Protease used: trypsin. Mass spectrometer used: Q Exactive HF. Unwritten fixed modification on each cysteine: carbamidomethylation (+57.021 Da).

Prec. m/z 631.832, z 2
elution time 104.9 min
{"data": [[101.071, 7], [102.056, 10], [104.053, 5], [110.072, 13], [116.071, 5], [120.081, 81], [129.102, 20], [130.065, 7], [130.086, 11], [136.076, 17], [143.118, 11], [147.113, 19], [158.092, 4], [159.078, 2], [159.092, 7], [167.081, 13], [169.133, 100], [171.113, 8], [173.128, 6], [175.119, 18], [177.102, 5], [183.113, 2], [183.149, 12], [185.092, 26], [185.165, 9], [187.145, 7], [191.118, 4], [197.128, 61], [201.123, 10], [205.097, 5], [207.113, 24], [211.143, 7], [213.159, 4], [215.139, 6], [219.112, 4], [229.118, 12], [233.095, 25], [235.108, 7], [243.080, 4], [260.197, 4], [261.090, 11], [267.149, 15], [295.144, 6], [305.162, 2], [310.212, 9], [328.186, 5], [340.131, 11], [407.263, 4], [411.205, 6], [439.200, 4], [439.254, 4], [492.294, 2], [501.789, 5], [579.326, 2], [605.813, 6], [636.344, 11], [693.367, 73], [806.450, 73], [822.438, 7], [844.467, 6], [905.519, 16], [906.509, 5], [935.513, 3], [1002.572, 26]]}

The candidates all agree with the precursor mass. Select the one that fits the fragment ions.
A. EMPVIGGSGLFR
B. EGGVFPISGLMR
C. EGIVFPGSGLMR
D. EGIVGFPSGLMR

The answer is A. The counts of b and y ions that match are 10 for A, 1 for B, 1 for C and 1 for D.

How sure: 0.90
Alternatives: EMPVIGGSGIFR, 0.05
Peak annotations (top candidate): 102.056 a1, 104.053 immonium M, 120.081 immonium F, 143.118 internal IG-CO, 158.092 y1-NH3, 169.133 internal PV-CO, 171.113 internal IG, 175.119 y1, 185.165 internal VI-CO, 197.128 internal PV, 213.159 internal VI, 233.095 a2, 243.080 b2-H2O, 261.090 b2, 305.162 y2-NH3, 310.212 internal PVI, 340.131 b3-H2O, 439.200 b4-H2O, 492.294 y4, 501.789 y10²⁺, 579.326 y5, 636.344 y6, 693.367 y7, 806.450 y8, 905.519 y9, 1002.572 y10